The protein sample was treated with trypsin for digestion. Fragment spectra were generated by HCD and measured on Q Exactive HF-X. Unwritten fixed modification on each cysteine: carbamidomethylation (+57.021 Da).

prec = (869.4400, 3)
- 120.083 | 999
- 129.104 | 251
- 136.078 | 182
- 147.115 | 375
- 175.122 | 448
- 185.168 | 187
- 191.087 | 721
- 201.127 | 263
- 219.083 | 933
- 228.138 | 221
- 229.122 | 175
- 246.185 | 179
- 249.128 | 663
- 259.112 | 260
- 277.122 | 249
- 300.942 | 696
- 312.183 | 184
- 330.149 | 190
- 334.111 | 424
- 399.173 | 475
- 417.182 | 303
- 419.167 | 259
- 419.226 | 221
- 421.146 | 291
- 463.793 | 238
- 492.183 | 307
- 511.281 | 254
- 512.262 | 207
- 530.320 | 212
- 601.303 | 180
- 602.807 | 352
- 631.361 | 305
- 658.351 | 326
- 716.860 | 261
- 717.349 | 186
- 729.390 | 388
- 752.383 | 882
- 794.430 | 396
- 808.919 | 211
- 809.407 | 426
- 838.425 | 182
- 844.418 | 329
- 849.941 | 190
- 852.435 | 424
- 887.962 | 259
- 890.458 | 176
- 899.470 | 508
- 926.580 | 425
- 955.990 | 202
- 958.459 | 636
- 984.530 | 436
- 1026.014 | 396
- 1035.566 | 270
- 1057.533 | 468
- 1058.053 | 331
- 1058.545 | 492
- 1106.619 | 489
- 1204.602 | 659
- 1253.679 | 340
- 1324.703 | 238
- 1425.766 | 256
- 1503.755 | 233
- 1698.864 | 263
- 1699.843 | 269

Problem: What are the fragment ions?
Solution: 147.115 is y(1)+; 246.185 is y(2)+; 530.320 is y(4)+; 631.361 is y(5)+; 794.430 is y(6)+; 1035.566 is y(8)+; 1106.619 is y(9)+; 1253.679 is y(10)+; 1324.703 is y(11)+; 1425.766 is y(12)+; 1698.864 is y(15)+; 849.941 is y(15)++; 899.470 is y(16)++; 984.530 is y(18)++; 1058.053 is y(19)++; 219.083 is b(2)+; 334.111 is b(3)+; 421.146 is b(4)+; 492.183 is b(5)+; 129.104 is y(1)-H2O+; 890.458 is y(16)-H2O++; 191.087 is a(2)+; 120.083 is Imm-F; 136.078 is Imm-Y

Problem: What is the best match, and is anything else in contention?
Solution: M(+15.99)ADSAFGIVGSETAFAQLYTHFVK
Estimated probability: 99%

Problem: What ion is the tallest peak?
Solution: m/z 120.083 corresponds to Imm-F, i.e. the immonium ion of phenylalanine.

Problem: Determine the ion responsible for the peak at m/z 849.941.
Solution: m/z 849.941 is labelled y(15)++, which refers to the last 15 residues (GSETAFAQLYTHFVK), charge 2+.

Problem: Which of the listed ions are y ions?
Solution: y1, y2, y4, y5, y6, y8, y9, y10, y11, y12, y15, y16, y18 and y19.

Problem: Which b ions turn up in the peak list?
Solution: b2, b3, b4 and b5.